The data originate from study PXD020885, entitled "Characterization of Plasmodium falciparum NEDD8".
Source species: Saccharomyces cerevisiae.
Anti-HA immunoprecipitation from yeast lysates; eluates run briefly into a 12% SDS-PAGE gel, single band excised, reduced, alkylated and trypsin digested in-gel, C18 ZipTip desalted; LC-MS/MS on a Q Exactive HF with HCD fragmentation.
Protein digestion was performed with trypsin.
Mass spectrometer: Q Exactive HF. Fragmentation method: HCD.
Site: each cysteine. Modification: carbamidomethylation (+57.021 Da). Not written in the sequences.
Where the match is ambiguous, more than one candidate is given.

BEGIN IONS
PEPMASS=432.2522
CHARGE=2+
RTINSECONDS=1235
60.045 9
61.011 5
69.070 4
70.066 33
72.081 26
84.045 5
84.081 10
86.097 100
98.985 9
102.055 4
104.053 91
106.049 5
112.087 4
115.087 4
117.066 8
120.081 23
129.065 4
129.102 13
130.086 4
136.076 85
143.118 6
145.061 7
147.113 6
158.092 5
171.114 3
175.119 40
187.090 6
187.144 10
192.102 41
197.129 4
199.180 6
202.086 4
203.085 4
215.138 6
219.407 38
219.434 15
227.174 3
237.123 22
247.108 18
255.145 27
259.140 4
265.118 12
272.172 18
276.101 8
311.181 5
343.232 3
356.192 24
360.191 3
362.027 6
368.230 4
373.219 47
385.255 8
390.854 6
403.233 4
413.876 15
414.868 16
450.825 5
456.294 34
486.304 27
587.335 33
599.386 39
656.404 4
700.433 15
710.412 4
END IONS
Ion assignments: 175.119 is y1 +R; 373.219 is y3 +PT; 486.304 is y4 +I; 599.386 is y5 +I; 700.433 is y6 +T; 265.118 is b2 +YT; 158.092 is y1-NH3; 259.140 is y2-NH3; 356.192 is y3-NH3; 247.108 is b2-H2O; 360.191 is b3-H2O; 237.123 is a2; 187.144 is internal TI-CO; 197.129 is internal TI-H2O; 199.180 is internal II-CO; 215.138 is internal TI; 227.174 is internal II; 70.066 is imm. P; 86.097 is imm. L/I; 112.087 is imm. R-NH3; 136.076 is imm. Y
Assignment: YTIIPTR
Posterior probability: 0.99
Competing matches: n/a
Theoretical neutral mass: 862.4913 Da
Mass error: -1.6 ppm
Backbone bonds with an ion: 5 of 6
From protein: Ubiquitin ligase complex F-box protein UFO1 (UFO1, Q04511)
Residues: 94-100
Organism: Saccharomyces cerevisiae
Neutral mass: 862.490 Da